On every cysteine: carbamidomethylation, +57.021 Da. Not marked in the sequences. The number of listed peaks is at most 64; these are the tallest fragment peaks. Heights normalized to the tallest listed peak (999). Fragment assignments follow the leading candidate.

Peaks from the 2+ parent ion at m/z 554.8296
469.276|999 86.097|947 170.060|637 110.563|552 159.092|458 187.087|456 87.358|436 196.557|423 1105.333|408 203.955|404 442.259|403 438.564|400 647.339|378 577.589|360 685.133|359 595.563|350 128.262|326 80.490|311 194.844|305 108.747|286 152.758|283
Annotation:
469.276 y4
86.097 L/I immonium
159.092 W immonium
Peptide matches:
1) WQVLLPPQK - tentative

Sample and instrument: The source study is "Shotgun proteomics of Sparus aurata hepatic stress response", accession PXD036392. The analysed material came from Sparus aurata. The peptides result from digestion with trypsin. Instrument = Q Exactive.